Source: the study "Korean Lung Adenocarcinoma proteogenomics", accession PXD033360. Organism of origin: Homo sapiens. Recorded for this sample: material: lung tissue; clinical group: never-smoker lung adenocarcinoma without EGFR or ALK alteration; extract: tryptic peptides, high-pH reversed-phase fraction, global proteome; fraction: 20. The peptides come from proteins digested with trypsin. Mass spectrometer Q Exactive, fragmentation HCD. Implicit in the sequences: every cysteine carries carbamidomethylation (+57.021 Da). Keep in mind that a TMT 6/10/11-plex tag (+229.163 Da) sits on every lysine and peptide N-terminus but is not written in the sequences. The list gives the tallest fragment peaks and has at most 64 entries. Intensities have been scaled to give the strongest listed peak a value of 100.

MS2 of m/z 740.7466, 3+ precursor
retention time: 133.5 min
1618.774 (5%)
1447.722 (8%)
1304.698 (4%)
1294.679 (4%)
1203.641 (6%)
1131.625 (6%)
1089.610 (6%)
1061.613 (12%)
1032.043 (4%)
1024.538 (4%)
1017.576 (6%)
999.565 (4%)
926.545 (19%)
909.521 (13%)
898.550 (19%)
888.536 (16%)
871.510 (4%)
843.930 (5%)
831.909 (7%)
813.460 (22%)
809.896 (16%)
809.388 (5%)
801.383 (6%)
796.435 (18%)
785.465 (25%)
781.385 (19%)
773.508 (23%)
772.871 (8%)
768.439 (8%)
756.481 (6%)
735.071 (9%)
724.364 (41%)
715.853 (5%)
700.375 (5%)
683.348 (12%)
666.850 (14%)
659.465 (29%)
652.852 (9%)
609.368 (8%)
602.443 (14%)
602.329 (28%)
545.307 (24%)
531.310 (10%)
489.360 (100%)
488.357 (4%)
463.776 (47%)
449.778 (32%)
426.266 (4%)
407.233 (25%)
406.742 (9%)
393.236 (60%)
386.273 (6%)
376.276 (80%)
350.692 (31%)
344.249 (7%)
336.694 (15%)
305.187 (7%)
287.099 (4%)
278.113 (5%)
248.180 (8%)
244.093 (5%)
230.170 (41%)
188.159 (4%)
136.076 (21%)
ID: RGPCIIYNEDNGIIK
How sure: 0.99
Alternative assignments: none
Calculated mass: 2219.2138 Da
Precursor error: +1.9 ppm
Bond coverage: 12 of 14
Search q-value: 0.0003
Protein match: Large ribosomal subunit protein uL4 (RPL4, P36578)
Protein positions: 205-219
Explained peaks:
136.076 imm Y
230.170 cleaved tag
244.093 NE internal
278.113 YN internal
287.099 DNG internal
350.692 b4++
376.276 y1
386.273 b1
407.233 b5++
426.266 b2-NH3
463.776 b6++
489.360 y2
545.307 b7++
602.329 b8++
602.443 y3
659.465 y4
666.850 b9++
683.348 b4-NH3
700.375 b4
715.853 b10-NH3++
724.364 b10++
735.071 precursor-NH3+++
756.481 y5-NH3
772.871 b11-NH3++
773.508 y5
781.385 b11++
785.465 a5
796.435 b5-NH3
801.383 b12-NH3++
809.896 b12++
813.460 b5
871.510 y6-NH3
888.536 y6
898.550 a6
909.521 b6-NH3
926.545 b6
999.565 y7-H2O
1017.576 y7
1061.613 a7
1089.610 b7
1131.625 y8
1203.641 b8
1294.679 y9
1447.722 b10
1618.774 b12